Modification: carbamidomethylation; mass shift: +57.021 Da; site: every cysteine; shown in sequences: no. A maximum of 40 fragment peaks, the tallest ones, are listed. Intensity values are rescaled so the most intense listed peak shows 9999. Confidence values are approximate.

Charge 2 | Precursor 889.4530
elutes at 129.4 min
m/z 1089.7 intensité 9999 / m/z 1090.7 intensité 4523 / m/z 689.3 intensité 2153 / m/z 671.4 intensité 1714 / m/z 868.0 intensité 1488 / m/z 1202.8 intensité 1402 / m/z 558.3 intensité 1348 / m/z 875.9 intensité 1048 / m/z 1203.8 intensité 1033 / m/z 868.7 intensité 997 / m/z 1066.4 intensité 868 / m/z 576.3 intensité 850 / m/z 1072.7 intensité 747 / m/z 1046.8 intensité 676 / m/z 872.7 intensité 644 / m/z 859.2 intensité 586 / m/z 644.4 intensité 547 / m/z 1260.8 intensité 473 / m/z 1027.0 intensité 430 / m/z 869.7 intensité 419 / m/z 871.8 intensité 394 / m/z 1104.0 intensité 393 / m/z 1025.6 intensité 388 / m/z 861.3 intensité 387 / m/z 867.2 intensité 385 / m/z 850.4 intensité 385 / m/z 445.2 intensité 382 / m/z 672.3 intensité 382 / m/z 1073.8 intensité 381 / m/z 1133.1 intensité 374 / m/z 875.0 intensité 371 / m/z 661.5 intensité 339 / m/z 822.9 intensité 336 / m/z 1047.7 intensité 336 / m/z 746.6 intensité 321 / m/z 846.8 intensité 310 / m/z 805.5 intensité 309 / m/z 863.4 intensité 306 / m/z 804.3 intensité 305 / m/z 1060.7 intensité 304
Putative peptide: SMDELLPVFEK(+43.01)EGIK
Reliability: unlikely
Close rivals: SMDELLPVFEKEGIK(+43.01), unlikely
Positional isomers that this scan does not fully resolve.
Ion assignments (top candidate): 445.2 (b4-18); 558.3 (b5-18); 576.3 (b5); 661.5 (a6); 671.4 (b6-18); 672.3 (b6-18 13C); 689.3 (b6); 746.6 (y6); 1072.7 (y9-17); 1073.8 (y9-17 13C); 1089.7 (y9); 1090.7 (y9 13C); 1202.8 (y10); 1203.8 (y10 13C)

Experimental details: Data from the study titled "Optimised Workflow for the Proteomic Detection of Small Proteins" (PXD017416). Species of origin: Bacillus subtilis subsp. subtilis str. 168. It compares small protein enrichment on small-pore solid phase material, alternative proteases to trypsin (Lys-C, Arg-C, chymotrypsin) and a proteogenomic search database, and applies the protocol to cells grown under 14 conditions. Recorded for this sample: strain: 168 trp+; material: cells; extract: Lys-C digest; method: LTQ Orbitrap Elite, CID. Protein digestion was performed with trypsin. The experiment used CID for fragmentation. Fragments were measured at unit resolution, so match them within 0.5 m/z.